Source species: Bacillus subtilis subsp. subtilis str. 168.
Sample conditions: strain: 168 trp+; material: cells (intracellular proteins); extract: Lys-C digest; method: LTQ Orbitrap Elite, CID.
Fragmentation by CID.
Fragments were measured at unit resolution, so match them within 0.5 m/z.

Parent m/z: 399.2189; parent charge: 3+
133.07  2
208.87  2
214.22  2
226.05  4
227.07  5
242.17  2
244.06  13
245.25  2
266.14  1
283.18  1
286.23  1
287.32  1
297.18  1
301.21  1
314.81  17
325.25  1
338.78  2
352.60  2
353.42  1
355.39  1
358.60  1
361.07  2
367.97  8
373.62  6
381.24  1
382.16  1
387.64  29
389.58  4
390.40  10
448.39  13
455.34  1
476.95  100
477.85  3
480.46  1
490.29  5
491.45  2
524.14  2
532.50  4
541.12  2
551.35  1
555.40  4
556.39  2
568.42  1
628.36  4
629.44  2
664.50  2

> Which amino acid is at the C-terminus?
Lysine, K.

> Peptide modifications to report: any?
No reportable modification.

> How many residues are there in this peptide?
11 residues long.

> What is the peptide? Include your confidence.
DQGPGIPDIRK, very strong

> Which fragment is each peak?
208.87 -> y3++, 226.05 -> b2-H2O, 227.07 -> b2-NH3, 244.06 -> b2, 314.81 -> y5++, 448.39 -> y8++, 476.95 -> y9++, 628.36 -> y5, 629.44 -> y5 13C

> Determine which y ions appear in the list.
y3, y5, y8 and y9.

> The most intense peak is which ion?
m/z 476.95: y9++, the last 9 residues (GPGIPDIRK), charge 2+.

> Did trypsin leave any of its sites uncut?
Cleavage was missed after R10, for a total of 1.

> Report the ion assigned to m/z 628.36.
What appears at m/z 628.36 is y5, namely the last 5 residues (PDIRK), charge 1+.